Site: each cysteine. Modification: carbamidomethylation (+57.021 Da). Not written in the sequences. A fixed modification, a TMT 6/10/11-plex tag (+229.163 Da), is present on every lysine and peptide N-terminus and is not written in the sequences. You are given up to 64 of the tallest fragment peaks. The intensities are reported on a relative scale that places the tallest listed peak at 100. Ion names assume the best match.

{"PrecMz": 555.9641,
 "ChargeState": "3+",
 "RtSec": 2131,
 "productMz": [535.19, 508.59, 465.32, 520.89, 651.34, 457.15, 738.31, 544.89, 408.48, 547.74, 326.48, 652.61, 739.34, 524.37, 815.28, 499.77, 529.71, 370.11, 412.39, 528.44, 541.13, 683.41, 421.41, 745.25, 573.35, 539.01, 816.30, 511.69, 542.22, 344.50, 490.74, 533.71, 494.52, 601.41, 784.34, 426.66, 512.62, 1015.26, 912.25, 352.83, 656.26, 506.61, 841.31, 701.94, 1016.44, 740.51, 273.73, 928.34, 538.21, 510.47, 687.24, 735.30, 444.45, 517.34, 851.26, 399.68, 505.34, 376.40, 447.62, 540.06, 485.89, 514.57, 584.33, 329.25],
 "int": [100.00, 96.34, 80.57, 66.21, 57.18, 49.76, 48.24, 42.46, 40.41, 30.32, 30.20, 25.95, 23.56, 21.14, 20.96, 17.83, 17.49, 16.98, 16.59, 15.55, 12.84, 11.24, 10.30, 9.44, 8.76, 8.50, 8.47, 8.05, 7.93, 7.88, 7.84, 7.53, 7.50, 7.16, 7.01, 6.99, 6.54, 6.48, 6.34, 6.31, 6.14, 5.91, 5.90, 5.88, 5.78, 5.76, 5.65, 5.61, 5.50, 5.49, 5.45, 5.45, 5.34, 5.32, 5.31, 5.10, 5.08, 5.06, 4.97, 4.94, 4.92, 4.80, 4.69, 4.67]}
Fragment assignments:
m/z 329.25: y3 +GPR
m/z 457.15: y4 +Q
m/z 651.34: y6 +PP
m/z 326.48: y6^2
m/z 738.31: y7 +S
m/z 370.11: y7^2
m/z 573.35: b3 +DVE
m/z 687.24: b4 +N
m/z 815.28: b5 +Q
m/z 928.34: b6 +L
m/z 508.59: b7^2 +S
m/z 547.74: y10^2 or b8-H2O^2
m/z 739.34: y7 isotope
m/z 816.30: b5 isotope
Likeliest peptide: DVENQLSPPQGPR - 99%
Calculated monoisotopic mass: 1664.8685 Da
Error: +1.2 ppm
Explained intensity: 37%
Cleavages seen: 7 of 12
Protein match: Immunoglobulin superfamily DCC subclass member 3 (IGDCC3, Q8IVU1)
Residues: 672-684
Species: Homo sapiens
Order not fixed by the main ion series: D1-E3, G11-R13

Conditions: This one is from Homo sapiens. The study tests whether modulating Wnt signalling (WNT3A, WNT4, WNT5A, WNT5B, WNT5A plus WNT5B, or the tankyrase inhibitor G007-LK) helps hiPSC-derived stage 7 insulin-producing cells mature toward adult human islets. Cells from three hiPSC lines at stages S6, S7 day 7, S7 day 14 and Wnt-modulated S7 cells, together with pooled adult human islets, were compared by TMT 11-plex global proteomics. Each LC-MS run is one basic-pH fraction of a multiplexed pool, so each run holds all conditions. Experimental condition: run type: fraction series; material: hiPSC-derived pancreatic endocrine cells and adult pancreatic islets (mixed in TMT pool); extract: basic pH reversed-phase peptide fraction. The peptides result from digestion with trypsin. Mass spectrometer: Orbitrap Fusion. Fragmentation method: CID. Fragment m/z values are accurate only to about 0.5.